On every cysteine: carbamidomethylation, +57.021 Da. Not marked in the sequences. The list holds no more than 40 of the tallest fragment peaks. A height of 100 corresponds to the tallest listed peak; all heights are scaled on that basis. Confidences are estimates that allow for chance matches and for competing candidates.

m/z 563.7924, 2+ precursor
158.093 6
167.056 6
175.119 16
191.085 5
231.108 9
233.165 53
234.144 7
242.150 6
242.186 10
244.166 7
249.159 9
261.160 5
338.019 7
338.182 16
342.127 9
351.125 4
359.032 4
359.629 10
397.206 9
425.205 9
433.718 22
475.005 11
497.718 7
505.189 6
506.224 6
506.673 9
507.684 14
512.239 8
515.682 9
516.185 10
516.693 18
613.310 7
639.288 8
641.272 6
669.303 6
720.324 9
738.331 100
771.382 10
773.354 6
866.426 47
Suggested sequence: FIKPEDYSK
Reliability: secure, 99%
Calculated monoisotopic mass: 1125.5706 Da
Explained intensity: 56%
Stretches of unproven order: F1-I2, S8-K9
Fragment assignments: 233.17 = a2 | 234.14 = y2 | 242.19 = int. IK | 261.16 = b2 | 342.13 = int. PED | 397.21 = y3 | 425.21 = y7-NH3²⁺ | 433.72 = y7²⁺ | 512.24 = y4 | 641.27 = y5 | 720.32 = y6-H2O | 738.33 = y6 | 866.43 = y7

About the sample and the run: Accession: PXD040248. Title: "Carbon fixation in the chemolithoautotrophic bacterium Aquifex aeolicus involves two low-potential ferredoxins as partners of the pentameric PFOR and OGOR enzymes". organism=Aquifex aeolicus. Recorded for this sample: strain: VF5; material: cells; medium: SME mineral medium with thiosulfate under H2/CO2; time: late exponential phase; extract: total protein extract (5% SDS), S-Trap digestion. Proteins were subjected to digestion with trypsin. Instrument = Q Exactive; fragmentation = HCD.